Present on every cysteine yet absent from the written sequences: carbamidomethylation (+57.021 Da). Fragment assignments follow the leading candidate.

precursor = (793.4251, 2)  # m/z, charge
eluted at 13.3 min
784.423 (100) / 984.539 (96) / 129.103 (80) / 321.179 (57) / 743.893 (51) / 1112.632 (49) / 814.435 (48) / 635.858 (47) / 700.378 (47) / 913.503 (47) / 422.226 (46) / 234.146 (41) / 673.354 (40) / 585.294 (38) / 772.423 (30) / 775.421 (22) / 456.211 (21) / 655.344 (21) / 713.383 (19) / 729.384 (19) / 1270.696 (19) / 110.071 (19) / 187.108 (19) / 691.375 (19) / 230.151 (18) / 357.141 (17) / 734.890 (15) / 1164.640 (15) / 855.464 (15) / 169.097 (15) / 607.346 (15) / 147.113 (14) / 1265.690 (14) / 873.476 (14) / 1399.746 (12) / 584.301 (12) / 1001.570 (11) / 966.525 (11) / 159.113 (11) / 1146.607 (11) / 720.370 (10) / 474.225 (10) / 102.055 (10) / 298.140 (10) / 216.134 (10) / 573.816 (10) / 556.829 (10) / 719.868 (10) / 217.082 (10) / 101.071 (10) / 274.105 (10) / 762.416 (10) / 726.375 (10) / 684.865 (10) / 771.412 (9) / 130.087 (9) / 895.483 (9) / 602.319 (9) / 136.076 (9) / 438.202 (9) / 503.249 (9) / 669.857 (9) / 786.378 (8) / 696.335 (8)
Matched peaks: 147.11: y1+ +K; 234.15: y2+ +S; 321.18: y3+ +S; 422.23: y4+ +T; 585.29: y5+ +Y; 713.38: y6+ +K; 814.44: y7+ +T; 913.50: y8+ +V; 984.54: y9+ +A; 1112.63: y10+ +K; 556.83: y10++; 607.35: y11++ +T; 1270.70: y12+ +G; 635.86: y12++; 1399.75: y13+ +E; 700.38: y13++; 743.89: y14++ +S; 187.11: b2+ +VS; 474.23: b5+ +EGT; 602.32: b6+ +K; 673.35: b7+ +A; 772.42: b8+ +V; 873.48: b9+ +T; 1001.57: b10+ +K; 1164.64: b11+ +Y; 1265.69: b12+ +T; 720.37: b14++ +SS; 129.10: y1-H2O+; 130.09: y1-NH3+; 216.13: y2-H2O+; 895.48: y8-H2O+; 966.53: y9-H2O+; 691.38: y13-H2O++; 734.89: y14-H2O++; 169.10: b2-H2O+; 298.14: b3-H2O+; 456.21: b5-H2O+; 584.30: b6-H2O+; 655.34: b7-H2O+; 855.46: b9-H2O+; 1146.61: b11-H2O+; 573.82: b11-H2O++; 159.11: a2+; 784.42: precursor-H2O++; 217.08: SE internal; 230.15: TK internal; 274.11: SEG internal; 102.06: Imm-E; 136.08: Imm-Y
Ranking:
#1 VSEGTKAVTKYTSSK [secure]
Mods: none; Molecular formula: C68H116N18O25; Error: -0.2 ppm; Share of listed intensity explained: 88%; Cleavages seen: 14 of 14; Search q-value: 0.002

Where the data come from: Species sampled: Homo sapiens. Conditions of this sample: material: sperm; extract: acid-extracted protamines, gel bands of protamine 1 and 2. Proteolysis: chymotrypsin. The mass spectrometer was Orbitrap Fusion Lumos.